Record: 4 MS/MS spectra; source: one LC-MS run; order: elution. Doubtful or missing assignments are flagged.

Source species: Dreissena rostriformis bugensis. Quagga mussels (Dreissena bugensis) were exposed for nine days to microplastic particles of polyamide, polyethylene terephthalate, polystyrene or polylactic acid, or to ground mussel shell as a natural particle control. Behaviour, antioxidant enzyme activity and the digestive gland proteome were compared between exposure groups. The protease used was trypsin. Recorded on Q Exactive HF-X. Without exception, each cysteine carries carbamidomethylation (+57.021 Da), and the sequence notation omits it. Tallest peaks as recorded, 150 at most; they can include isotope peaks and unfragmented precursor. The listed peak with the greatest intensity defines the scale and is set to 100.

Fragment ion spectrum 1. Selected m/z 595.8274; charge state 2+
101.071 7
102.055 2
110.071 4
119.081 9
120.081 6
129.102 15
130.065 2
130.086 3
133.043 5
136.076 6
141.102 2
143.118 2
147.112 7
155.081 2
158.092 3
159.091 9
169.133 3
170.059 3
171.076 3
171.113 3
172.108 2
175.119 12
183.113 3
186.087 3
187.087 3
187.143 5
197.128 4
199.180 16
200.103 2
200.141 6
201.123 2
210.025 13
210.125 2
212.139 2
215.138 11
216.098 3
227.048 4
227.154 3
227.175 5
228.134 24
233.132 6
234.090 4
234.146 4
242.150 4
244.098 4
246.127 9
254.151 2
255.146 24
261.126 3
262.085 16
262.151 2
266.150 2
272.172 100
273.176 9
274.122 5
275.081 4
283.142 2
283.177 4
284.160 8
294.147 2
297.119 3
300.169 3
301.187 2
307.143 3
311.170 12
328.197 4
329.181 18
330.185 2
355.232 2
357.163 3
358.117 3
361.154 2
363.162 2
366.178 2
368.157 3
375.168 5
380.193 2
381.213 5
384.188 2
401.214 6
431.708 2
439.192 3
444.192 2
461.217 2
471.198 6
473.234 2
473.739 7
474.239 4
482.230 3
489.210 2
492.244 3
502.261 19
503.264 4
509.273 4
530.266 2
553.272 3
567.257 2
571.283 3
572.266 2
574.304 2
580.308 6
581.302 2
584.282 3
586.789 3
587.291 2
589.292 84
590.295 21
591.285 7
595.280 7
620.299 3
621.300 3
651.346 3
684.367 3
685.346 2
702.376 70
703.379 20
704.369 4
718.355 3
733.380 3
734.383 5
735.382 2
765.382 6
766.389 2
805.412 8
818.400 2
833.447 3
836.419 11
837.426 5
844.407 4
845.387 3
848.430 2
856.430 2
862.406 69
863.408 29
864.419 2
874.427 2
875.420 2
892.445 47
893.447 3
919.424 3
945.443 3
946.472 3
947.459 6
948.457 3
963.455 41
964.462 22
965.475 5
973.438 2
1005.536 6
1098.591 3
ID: ILQANAAQFSK, probable, 90%
Molecular formula: C53H87N15O16; Theoretical neutral mass: 1189.6455 Da; Intensity explained: 12%
Labelled peaks: 199.18 a2; 129.10 y1-H2O; 836.42 y8; 101.07 Q immonium; 147.11 y1; 473.74 y9-H2O++; 580.31 y5; 765.38 y7; 120.08 F immonium; 947.46 y9-NH3; 381.21 y3; 227.18 b2; 837.43 y8 isotope; 474.24 y9-H2O++ isotope; 234.15 y2; 509.27 y4; 651.35 y6; 492.24 y4-NH3; 130.09 y1-NH3; 946.47 y9-H2O; 948.46 y9-NH3 isotope; 766.39 y7 isotope; 355.23 b3

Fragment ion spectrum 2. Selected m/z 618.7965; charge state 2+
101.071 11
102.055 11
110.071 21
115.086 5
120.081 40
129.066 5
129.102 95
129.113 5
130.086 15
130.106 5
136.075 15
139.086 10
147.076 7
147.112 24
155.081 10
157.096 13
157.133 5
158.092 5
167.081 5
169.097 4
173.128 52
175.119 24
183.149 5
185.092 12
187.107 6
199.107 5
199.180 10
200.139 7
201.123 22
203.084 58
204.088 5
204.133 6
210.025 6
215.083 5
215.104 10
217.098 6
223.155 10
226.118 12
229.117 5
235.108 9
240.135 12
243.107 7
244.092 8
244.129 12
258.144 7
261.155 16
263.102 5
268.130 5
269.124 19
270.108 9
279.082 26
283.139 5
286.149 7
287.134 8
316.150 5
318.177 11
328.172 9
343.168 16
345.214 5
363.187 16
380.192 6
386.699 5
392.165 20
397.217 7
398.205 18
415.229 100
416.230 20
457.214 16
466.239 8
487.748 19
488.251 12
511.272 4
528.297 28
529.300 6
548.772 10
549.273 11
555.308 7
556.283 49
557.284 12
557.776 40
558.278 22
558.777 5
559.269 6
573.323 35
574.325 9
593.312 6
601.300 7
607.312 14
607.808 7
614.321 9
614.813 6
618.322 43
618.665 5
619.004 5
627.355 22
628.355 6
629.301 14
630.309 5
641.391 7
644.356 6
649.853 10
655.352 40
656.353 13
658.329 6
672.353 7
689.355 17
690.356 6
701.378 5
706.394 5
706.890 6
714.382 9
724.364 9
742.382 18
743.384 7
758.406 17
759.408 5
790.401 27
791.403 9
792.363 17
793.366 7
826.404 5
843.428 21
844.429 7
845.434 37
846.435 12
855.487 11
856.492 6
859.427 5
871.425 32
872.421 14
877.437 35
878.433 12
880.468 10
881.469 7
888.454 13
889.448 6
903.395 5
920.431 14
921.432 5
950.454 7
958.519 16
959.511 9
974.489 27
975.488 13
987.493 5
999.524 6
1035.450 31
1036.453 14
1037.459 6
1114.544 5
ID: M(+15.99)MLSGGAPLSEK, uncertain, 60%; alternatively MM(+15.99)LSGGAPLSEK, outside chance, 25%
Labelled peaks (best match): 129.10 y1-H2O; 845.43 y9; 573.32 y5; 279.08 b2; 147.11 y1; 392.17 b3; 758.41 y8; 958.52 y10; 363.19 y3; 130.09 y1-NH3; 846.44 y9 isotope; 102.06 E immonium; 574.33 y5 isotope; 555.31 y5-H2O; 258.14 y2-H2O; 644.36 y6; 215.08 b2-CH4SO; 130.11 y1-H2O isotope; 759.41 y8 isotope; 701.38 y7

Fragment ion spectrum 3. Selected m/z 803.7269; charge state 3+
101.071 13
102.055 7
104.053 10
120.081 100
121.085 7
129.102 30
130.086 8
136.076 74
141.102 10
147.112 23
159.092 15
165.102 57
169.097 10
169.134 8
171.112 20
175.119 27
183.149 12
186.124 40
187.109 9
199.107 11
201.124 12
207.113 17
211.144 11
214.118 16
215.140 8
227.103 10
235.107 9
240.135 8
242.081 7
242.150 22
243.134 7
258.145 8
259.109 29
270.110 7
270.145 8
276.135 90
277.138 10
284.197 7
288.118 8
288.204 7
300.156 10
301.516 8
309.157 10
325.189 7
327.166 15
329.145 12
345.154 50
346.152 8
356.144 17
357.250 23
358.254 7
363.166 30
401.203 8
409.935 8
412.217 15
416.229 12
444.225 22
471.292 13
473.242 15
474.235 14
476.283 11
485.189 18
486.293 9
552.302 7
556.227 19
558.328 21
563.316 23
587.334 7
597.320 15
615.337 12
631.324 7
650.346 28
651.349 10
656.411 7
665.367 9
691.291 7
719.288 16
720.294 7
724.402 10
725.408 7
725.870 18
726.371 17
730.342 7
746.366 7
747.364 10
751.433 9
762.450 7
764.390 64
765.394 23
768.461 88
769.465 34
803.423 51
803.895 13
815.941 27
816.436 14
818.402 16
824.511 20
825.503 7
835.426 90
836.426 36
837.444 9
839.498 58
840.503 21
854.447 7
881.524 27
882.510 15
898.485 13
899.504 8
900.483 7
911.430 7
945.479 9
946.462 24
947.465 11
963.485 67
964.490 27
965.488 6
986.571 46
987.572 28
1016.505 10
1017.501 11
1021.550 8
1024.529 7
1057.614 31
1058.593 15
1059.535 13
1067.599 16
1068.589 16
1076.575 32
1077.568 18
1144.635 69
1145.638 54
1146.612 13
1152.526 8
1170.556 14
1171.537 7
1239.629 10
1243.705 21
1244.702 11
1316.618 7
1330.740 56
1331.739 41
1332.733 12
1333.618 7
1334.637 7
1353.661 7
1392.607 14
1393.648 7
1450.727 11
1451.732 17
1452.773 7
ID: LGETLTPEEEAYLQANSSTSLR, secure, 99%
Molecular formula: C102H165N27O40; Theoretical neutral mass: 2408.1707 Da; Intensity explained: 29%
Labelled peaks: 835.43 y8; 136.08 Y immonium; 963.49 y9; 764.39 y7; 836.43 y8 isotope; 1076.58 y10; 650.35 y6; 964.49 y9 isotope; 175.12 y1; 946.46 y9-NH3; 765.39 y7 isotope; 563.32 y5; 171.11 b2; 556.23 internal PEEEA; 485.19 internal PEEE; 356.14 internal PEE; 818.40 y8-NH3; 719.29 internal PEEEAY; 473.24 y9-H2O++; 597.32 b6-H2O; 1170.56 b11; 101.07 Q immonium; 1059.54 y10-NH3; 615.34 b6; 947.47 y9-NH3 isotope; 476.28 y4; 300.16 b3; 651.35 y6 isotope; 1239.63 y11; 747.36 y7-NH3; 945.48 y9-H2O; 288.12 internal GET; 401.20 b4; 288.20 y2; 1333.62 b12; 720.29 internal PEEEAY isotope; 270.11 internal GET-H2O; 102.06 E immonium; 965.49 y9 2nd isotope
Probable second peptide in the scan: FQSVSAFAPISNPIK [z=2] - 147.11 y1; 276.14 b2; 357.25 y3; 363.17 b3; 471.29 y4; 558.33 y5; 768.46 y7; 839.50 y8; 986.57 y9; 1144.64 y11; 1243.71 y12; 1330.74 y13

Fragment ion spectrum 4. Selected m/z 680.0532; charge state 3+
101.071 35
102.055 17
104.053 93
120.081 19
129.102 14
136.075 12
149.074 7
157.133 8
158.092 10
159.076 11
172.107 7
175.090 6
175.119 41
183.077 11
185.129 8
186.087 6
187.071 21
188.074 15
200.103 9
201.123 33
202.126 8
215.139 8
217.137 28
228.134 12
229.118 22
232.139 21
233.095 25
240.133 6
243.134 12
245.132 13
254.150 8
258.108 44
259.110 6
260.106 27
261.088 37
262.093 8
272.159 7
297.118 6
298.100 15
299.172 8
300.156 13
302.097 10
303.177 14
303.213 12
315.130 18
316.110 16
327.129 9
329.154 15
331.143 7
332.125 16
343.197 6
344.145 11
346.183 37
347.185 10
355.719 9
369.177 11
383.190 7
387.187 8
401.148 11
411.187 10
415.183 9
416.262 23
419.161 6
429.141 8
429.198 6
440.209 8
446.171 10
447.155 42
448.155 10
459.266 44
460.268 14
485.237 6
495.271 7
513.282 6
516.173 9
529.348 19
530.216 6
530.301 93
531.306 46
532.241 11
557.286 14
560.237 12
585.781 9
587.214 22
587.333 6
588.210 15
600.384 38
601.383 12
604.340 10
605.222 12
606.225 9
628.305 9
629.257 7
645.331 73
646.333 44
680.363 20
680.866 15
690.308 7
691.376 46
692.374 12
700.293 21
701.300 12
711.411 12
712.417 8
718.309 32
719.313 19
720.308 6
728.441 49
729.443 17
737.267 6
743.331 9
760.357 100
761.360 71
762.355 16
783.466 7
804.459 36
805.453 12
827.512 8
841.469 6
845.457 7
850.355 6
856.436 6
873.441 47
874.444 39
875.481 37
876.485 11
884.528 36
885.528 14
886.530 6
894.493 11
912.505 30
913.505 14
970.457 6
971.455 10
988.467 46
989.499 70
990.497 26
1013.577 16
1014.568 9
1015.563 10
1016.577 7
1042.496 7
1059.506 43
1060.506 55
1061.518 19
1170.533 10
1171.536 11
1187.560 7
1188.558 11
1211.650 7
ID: ELIKEVEAIEGVQALLQR, secure, 99%
Molecular formula: C90H156N24O29; Theoretical neutral mass: 2037.1470 Da; Intensity explained: 17%
Labelled peaks: 728.44 y6; 175.12 y1; 600.38 y5; 884.53 y8; 101.07 Q immonium; 912.51 b8; 416.26 y3; 529.35 y4; 102.06 a1; 729.44 y6 isotope; 1013.58 y9; 885.53 y8 isotope; 303.18 y2; 913.51 b8 isotope; 711.41 y6-NH3; 243.13 b2; 601.38 y5 isotope; 894.49 b8-H2O; 158.09 y1-NH3; 827.51 y7; 215.14 a2; 712.42 y6-NH3 isotope; 1211.65 b11; 841.47 b7; 886.53 y8 2nd isotope
Probable second peptide in the scan: MEADIAAM(+15.99)QADLDDALNGR [z=3] - 232.14 y2; 261.09 b2; 332.13 b3; 346.18 y3; 447.16 b4; 459.27 y4; 530.30 y5; 560.24 b5; 645.33 y6; 760.36 y7; 873.44 y8; 988.47 y9; 1059.51 y10; 1187.56 y11